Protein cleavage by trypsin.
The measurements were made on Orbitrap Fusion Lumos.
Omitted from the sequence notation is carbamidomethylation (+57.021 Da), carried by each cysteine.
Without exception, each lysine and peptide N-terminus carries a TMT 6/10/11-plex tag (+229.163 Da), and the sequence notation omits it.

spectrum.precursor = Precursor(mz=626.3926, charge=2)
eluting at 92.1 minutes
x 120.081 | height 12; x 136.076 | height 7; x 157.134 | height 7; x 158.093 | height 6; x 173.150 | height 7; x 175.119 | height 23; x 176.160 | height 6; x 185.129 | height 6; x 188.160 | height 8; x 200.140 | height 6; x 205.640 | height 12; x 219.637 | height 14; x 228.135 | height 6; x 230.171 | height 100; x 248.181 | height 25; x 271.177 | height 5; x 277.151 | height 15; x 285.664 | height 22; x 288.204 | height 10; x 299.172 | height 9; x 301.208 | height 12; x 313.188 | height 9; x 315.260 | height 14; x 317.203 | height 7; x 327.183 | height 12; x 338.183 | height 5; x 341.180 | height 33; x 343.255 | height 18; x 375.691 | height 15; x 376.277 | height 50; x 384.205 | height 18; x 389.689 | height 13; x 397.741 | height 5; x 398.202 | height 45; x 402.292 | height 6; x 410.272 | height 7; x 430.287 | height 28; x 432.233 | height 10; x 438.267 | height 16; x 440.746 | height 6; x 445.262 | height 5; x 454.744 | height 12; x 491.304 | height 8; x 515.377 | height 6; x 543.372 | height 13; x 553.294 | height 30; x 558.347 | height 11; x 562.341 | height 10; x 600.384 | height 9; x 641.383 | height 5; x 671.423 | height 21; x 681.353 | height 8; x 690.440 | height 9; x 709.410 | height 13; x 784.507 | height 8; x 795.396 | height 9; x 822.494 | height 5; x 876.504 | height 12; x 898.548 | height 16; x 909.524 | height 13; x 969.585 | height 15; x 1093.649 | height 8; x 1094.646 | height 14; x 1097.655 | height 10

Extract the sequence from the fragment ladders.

Converting the precursor at m/z 626.3926 (2+) to neutral mass gives 1250.771 Da.

y series, read from the C-terminus, starting from water plus a proton (19.018):
y1 376.277: +357.259 = K(+229.16)
y2 491.304: +115.027 = D
y3 562.341: +71.037 = A
y4 709.410: +147.069 = F
y5 822.494: +113.084 = L/I
y6 909.524: +87.030 = S
How far from the last y ion to MH+? 342.25 = L/I with the terminal +229.16

b-ion ladder, read starting at the N-terminus, from a single proton (1.007):
b1 343.255: +342.248 = L/I with the terminal +229.16
b2 430.287: +87.032 = S
b3 543.372: +113.085 = L/I
b4 690.440: +147.068 = F
b 876.504: +186.064 = possibly W, or A + D, or E + G (order not shown)
Last b ion to whole peptide (MH+, less water): 357.26 = K(+229.16)

Result: LSIFADK, 1250.764 Da (calculated). The steps do not tell L from I, so the letters chosen there are not shown by the ladders.

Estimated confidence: secure
Matched peaks: 376.277 y1 | 491.304 y2 | 562.341 y3 | 709.410 y4 | 822.494 y5 | 909.524 y6 | 343.255 b1 | 430.287 b2 | 543.372 b3 | 690.440 b4 | 876.504 b6 | 315.260 a1 | 402.292 a2 | 515.377 a3 | 120.081 imm(F) | 230.171 intact tag